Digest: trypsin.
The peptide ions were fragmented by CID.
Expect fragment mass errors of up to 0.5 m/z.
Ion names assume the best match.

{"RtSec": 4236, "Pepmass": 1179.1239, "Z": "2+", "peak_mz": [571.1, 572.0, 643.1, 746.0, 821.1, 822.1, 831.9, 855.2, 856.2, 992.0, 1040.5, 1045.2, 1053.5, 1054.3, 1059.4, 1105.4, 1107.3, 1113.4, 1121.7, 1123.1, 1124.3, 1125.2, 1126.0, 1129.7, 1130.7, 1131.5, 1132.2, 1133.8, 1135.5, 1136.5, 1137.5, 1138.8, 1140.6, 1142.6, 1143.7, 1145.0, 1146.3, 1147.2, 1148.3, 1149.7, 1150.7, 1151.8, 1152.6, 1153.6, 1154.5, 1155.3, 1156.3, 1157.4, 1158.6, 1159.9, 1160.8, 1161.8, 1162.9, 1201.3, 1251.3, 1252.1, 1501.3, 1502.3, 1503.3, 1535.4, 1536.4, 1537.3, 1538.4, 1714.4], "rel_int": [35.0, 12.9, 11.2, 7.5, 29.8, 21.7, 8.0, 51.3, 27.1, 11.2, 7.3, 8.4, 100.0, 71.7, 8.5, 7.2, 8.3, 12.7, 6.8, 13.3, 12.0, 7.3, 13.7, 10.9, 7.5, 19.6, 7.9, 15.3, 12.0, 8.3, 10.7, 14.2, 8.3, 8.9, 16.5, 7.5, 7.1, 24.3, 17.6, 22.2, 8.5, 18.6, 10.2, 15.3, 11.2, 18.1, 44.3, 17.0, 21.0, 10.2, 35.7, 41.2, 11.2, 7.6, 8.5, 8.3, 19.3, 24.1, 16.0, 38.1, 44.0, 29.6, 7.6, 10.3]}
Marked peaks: none
Top hit: unknown
Observed mass: 2356.233 Da